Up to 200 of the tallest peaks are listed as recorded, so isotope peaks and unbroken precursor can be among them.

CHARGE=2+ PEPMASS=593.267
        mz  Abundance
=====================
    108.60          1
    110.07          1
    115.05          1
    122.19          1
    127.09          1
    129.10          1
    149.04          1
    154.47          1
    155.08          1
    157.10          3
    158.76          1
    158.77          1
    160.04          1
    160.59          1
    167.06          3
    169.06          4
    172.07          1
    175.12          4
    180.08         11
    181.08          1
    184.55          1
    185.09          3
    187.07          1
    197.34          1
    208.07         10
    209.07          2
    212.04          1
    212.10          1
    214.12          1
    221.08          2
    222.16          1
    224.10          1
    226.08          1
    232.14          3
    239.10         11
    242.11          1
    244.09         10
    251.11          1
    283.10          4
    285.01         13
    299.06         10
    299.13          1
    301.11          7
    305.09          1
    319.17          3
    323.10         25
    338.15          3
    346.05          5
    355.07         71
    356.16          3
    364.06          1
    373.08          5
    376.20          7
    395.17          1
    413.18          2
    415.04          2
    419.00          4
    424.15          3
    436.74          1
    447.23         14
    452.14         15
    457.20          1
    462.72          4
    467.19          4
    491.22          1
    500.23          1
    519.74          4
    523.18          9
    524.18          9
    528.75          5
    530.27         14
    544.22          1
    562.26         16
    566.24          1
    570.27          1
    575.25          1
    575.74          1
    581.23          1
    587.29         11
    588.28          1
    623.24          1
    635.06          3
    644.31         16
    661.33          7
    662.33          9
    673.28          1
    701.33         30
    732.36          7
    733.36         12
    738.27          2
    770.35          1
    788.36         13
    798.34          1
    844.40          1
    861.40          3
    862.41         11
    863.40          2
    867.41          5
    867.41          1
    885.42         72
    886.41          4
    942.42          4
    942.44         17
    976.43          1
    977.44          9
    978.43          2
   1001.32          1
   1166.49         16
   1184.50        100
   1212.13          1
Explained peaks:
* 175.12 = y1 +R
* 232.14 = y2 +G
* 319.17 = y3 +S
* 376.20 = y4 +G
* 530.27 = y6 +PG
* 587.29 = y7 +G
* 644.31 = y8 +G
* 701.33 = y9 +G
* 788.36 = y10 +S
* 885.42 = y11 +P
* 942.44 = y12 +G
* 500.23 = y13^2+ +G
* 528.75 = y14^2+ +G
* 187.07 = b2 +(ac)-SG
* 244.09 = b3 +G
* 301.11 = b4 +G
* 570.27 = y7-NH3
* 770.35 = y10-H2O
* 867.41 = y11-H2O
* 462.72 = y12-H2O^2+
* 491.22 = y13-H2O^2+
* 519.74 = y14-H2O^2+
* 169.06 = b2-H2O
* 226.08 = b3-H2O
* 283.10 = b4-H2O
* 467.19 = b6-H2O
* 581.23 = b8-H2O
* 172.07 = int(GGG)
* 212.10 = int(GGP)
* 224.10 = int(GPS-H2O)
* 242.11 = int(GPS)
* 299.13 = int(GGPS)
* 356.16 = int(PSGGG)
Assignment: (ac)-SGGGPSGGGPGGSGR (prob. 0.99)
Modified residues: acetylation on the N-terminus | Theoretical neutral mass: 1184.5170 Da | Taxon: Homo sapiens | Precursor neutral mass: 1184.519 Da | Residues whose order the peaks leave open: P10-G11

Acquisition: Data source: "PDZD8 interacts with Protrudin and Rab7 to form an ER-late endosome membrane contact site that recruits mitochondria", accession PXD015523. Organism(s): Homo sapiens. DSP-crosslinked HCT116 lysates; antibody pull-down on protein G magnetic beads, on-column trypsin digestion, C18 StageTips; 50 cm PepMap column, 140 min gradient, Q Exactive Plus, data-dependent top-10 HCD; MaxQuant/Andromeda peak lists. Sample conditions: strain: HCT116; material: cells; treatment: DSP crosslinking; extract: immunoprecipitation, on-bead tryptic digest. The enzyme used for digestion was trypsin. The mass spectrometer used for acquisition was Q Exactive Plus. Multiply charged fragments may be listed at their singly charged m/z, since the data were charge-deconvoluted.